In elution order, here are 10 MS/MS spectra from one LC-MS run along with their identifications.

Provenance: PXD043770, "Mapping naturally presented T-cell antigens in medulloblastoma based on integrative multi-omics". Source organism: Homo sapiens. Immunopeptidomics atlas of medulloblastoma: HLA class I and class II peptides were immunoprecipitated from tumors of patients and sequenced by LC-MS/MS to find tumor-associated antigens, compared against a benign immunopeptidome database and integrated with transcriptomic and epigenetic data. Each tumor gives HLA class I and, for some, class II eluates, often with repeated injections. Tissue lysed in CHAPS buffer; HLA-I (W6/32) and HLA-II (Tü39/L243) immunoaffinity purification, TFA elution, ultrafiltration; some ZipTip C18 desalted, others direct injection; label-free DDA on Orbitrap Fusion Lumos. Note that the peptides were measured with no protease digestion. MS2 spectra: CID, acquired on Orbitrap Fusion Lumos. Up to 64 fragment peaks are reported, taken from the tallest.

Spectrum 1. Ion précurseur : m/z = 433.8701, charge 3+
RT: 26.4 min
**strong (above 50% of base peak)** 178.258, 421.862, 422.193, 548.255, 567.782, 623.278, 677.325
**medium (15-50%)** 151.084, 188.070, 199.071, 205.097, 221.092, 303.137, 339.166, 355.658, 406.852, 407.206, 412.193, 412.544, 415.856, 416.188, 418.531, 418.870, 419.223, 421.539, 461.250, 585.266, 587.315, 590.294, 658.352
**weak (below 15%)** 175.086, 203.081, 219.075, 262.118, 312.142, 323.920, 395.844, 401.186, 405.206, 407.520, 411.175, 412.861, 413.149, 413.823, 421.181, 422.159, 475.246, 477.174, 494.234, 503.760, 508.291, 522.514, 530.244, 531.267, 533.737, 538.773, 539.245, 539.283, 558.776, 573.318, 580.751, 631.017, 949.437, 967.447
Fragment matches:
m/z 205.10: y1
m/z 461.25: y3
m/z 590.29: y4
m/z 677.33: y5
m/z 339.17: y5++
m/z 407.21: b3
m/z 494.23: b4
m/z 623.28: b5
m/z 312.14: b5++
m/z 355.66: b6++
m/z 967.45: b8
m/z 548.26: b9++
m/z 303.14: b5-H2O++
m/z 411.18: b7-H2O++
m/z 949.44: b8-H2O
Putative IDs:
* RSYSESEKQW - near certain, 99%
Source protein: CDKN2AIP N-terminal-like protein (CDKN2AIPNL, Q96HQ2)
Organism: Homo sapiens

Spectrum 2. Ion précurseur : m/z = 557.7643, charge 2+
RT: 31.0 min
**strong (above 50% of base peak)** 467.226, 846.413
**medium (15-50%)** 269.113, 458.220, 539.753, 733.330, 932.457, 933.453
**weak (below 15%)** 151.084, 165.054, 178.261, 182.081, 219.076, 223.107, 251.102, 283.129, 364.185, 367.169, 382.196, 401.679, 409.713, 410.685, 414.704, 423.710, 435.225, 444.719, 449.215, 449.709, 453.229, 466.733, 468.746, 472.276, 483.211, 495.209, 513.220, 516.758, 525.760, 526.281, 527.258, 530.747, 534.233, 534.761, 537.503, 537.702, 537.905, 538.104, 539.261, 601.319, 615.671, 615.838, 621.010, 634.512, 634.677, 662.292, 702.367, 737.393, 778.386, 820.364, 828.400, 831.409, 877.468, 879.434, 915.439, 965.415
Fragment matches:
m/z 182.08: y1
m/z 269.11: y2
m/z 382.20: y3
m/z 453.23: y4
m/z 737.39: y6
m/z 534.23: b4
m/z 662.29: b5
m/z 733.33: b6
m/z 367.17: b6++
m/z 846.41: b7
m/z 423.71: b7++
m/z 933.45: b8
m/z 467.23: b8++
m/z 251.10: y2-H2O
m/z 364.19: y3-H2O
m/z 435.23: y4-H2O
m/z 828.40: b7-H2O
m/z 414.70: b7-H2O++
m/z 915.44: b8-H2O
m/z 458.22: b8-H2O++
m/z 525.76: prec-CH4SO++
Putative IDs:
* M[Oxidation]TERQALSY - near certain, 99%
Source protein: Serine/threonine-protein kinase SIK3 (SIK3, Q9Y2K2)
Organism: Homo sapiens
Probable co-eluting peptide: KTLEETETY (2+, m/z 557.27): y2 283.13, b4 472.28, y4 513.22, b5 601.32, b6 702.37, b7 831.41, b8 932.46

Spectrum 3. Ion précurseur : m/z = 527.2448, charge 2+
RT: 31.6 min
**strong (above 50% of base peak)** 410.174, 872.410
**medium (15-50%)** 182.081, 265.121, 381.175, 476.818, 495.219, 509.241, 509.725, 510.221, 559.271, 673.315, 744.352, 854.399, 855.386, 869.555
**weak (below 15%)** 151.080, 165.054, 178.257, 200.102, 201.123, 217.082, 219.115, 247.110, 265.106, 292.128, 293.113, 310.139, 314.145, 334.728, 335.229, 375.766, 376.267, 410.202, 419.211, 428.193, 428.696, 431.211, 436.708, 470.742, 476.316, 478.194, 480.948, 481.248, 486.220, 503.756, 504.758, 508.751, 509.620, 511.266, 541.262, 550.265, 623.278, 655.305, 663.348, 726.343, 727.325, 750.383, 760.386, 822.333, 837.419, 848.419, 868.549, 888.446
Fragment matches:
m/z 182.08: y1
m/z 310.14: y2
m/z 381.18: y3
m/z 495.22: y4
m/z 623.28: y5
m/z 431.21: b4
m/z 559.27: b5
m/z 673.32: b6
m/z 744.35: b7
m/z 872.41: b8
m/z 292.13: y2-H2O
m/z 293.11: y2-NH3
m/z 478.19: y4-NH3
m/z 822.33: y7-NH3
m/z 541.26: b5-H2O
m/z 655.31: b6-H2O
m/z 726.34: b7-H2O
m/z 727.33: b7-NH3
m/z 854.40: b8-H2O
m/z 855.39: b8-NH3
m/z 200.10: int(AQ)
m/z 217.08: int(TD)
m/z 314.15: int(QNA)
Putative IDs:
* LTDTQNAQY - near certain, 99%
Source protein: Exophilin-5 (EXPH5, Q8NEV8)
Organism: Homo sapiens

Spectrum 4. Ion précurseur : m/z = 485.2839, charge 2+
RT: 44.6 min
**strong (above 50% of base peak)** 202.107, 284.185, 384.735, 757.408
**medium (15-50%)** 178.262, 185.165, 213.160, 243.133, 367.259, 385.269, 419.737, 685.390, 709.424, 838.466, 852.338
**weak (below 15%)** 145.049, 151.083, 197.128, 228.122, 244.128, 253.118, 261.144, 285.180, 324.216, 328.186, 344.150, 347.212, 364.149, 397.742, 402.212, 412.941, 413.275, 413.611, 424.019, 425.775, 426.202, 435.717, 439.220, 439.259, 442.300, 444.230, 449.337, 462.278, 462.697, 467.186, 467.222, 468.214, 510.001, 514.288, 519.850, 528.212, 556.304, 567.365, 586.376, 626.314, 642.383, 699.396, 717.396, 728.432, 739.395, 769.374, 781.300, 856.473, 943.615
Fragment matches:
m/z 261.14: y2
m/z 514.29: y5
m/z 642.38: y6
m/z 757.41: y7
m/z 856.47: y8
m/z 213.16: b2
m/z 328.19: b3
m/z 709.42: b7
m/z 838.47: b8
m/z 419.74: b8++
m/z 243.13: y2-H2O
m/z 739.40: y7-H2O
m/z 439.26: b4-NH3
m/z 185.17: a2
Putative IDs:
* IVDKGPVEL - near certain, 99%
Source protein: Integrator complex subunit 15 (INTS15, Q96N11)
Organism: Homo sapiens

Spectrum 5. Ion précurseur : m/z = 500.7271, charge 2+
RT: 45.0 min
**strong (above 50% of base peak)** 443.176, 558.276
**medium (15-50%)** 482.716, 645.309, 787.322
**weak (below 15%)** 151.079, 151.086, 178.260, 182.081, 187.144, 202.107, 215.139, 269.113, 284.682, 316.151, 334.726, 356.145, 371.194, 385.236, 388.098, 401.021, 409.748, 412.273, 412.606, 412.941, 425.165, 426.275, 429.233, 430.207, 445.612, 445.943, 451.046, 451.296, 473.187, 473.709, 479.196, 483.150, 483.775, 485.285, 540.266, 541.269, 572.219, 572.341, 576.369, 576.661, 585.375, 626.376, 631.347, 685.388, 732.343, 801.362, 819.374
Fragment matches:
m/z 182.08: y1
m/z 269.11: y2
m/z 356.15: y3
m/z 443.18: y4
m/z 572.22: y5
m/z 316.15: b3
m/z 429.23: b4
m/z 558.28: b5
m/z 645.31: b6
m/z 732.34: b7
m/z 819.37: b8
m/z 425.17: y4-H2O
m/z 540.27: b5-H2O
m/z 801.36: b8-H2O
Putative IDs:
* LSDLESSSY - near certain, 99%
Source protein: Nuclear factor 1 A-type (NFIA, Q12857)
Organism: Homo sapiens

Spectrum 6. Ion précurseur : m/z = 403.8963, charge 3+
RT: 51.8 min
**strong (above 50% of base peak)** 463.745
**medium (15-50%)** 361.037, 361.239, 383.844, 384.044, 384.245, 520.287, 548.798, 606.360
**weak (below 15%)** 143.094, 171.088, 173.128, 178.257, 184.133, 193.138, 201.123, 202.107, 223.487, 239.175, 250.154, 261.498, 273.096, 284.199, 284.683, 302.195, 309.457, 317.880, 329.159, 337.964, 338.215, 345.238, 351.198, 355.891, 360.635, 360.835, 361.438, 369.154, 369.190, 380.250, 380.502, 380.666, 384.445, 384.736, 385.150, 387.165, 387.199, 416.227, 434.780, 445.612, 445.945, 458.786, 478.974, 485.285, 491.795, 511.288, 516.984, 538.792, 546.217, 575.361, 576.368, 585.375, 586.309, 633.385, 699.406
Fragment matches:
m/z 586.31: y4
m/z 463.75: y7++
m/z 520.29: y8++
m/z 548.80: y9++
m/z 284.20: b3
m/z 606.36: b6-H2O
m/z 369.19: int(DPR)
Putative IDs:
* LGIPKDPRQW - very likely, 90%
Source protein: Protein C-ets-1 (ETS1, P14921)
Organism: Homo sapiens

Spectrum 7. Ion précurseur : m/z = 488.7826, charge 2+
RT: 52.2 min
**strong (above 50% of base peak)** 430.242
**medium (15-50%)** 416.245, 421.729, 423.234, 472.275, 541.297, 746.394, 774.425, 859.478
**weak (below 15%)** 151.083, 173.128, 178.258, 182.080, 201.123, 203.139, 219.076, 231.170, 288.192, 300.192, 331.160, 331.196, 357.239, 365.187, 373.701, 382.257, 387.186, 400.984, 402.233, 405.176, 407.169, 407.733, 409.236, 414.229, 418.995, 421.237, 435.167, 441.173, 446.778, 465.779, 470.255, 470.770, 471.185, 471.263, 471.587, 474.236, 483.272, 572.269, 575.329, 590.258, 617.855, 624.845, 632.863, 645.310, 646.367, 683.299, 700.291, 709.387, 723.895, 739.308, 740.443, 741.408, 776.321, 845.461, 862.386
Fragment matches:
m/z 203.14: y2
m/z 331.20: y3
m/z 402.23: y4
m/z 575.33: b5
m/z 646.37: b6
m/z 774.43: b7
m/z 845.46: b8
m/z 423.23: b8++
m/z 414.23: b8-H2O++
Putative IDs:
* SRAFLAQAL - very likely, 85%
Source protein: Transmembrane protein 33 (TMEM33, P57088)
Organism: Homo sapiens

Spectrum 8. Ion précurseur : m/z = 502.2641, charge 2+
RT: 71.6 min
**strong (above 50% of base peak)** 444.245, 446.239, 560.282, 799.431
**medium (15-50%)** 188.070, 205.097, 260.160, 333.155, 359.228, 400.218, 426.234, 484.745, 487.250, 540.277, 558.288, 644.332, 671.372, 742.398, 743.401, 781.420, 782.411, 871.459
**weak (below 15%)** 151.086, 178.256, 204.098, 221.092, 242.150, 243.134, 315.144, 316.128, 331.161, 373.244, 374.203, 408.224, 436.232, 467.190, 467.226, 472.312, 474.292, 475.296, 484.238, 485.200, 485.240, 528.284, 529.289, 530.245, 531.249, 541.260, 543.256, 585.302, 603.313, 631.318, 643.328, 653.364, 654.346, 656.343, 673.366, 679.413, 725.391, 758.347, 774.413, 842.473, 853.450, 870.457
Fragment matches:
m/z 205.10: y1
m/z 333.16: y2
m/z 446.24: y3
m/z 560.28: y4
m/z 673.37: y5
m/z 774.41: y6
m/z 331.16: b4
m/z 444.25: b5
m/z 558.29: b6
m/z 671.37: b7
m/z 799.43: b8
m/z 315.14: y2-H2O
m/z 316.13: y2-NH3
m/z 543.26: y4-NH3
m/z 656.34: y5-NH3
m/z 426.23: b5-H2O
m/z 540.28: b6-H2O
m/z 541.26: b6-NH3
m/z 653.36: b7-H2O
m/z 654.35: b7-NH3
m/z 781.42: b8-H2O
m/z 242.15: int(IQ)
m/z 400.22: int(ATLN)
Putative IDs:
* GTATLNIQW - near certain, 99%
Source protein: Integrin alpha-6 (ITGA6, P23229)
Organism: Homo sapiens
Probable co-eluting peptide: ALSEELVQL (2+, m/z 501.28): y2 260.16, y3 359.23, y4 472.31, b5 530.25, b6 643.33, b7 742.40, b8 870.46

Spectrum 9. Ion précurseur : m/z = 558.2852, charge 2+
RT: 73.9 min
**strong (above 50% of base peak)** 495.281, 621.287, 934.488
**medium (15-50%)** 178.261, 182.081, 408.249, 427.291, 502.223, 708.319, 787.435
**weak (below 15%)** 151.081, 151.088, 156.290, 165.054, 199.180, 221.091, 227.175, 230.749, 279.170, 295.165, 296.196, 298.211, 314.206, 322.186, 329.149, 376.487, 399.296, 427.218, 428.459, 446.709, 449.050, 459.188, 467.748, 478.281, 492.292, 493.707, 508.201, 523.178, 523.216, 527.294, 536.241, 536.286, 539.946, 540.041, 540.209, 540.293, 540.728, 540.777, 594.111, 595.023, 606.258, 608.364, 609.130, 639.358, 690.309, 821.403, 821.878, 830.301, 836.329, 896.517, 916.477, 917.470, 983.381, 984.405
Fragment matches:
m/z 182.08: y1
m/z 295.17: y2
m/z 408.25: y3
m/z 495.28: y4
m/z 608.36: y5
m/z 508.20: b4
m/z 621.29: b5
m/z 708.32: b6
m/z 821.40: b7
m/z 934.49: b8
m/z 690.31: b6-H2O
m/z 916.48: b8-H2O
m/z 199.18: int(LL-CO)
m/z 227.18: int(LL)
m/z 296.20: int(LSL-H2O)
m/z 314.21: int(LSL)
m/z 427.29: int(LSLL)
Putative IDs:
* YSQELSLLY - near certain, 99%
Source protein: DNA-dependent protein kinase catalytic subunit (PRKDC, P78527)
Organism: Homo sapiens

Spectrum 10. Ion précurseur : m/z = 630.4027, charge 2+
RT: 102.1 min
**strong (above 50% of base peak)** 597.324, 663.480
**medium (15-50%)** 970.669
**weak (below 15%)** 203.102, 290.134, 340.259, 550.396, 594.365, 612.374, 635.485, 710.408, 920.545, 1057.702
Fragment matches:
m/z 203.10: y2
m/z 290.13: y3
m/z 597.32: y6
m/z 710.41: y7
m/z 920.55: y9
m/z 340.26: b3
m/z 550.40: b5
m/z 663.48: b6
m/z 970.67: b9
m/z 1057.70: b10
m/z 635.49: a6
Putative IDs:
* LLLPLLPPLSPS - very likely, 90%
Source protein: Insulin-like growth factor-binding protein-like 1 (IGFBPL1, Q8WX77)
Organism: Homo sapiens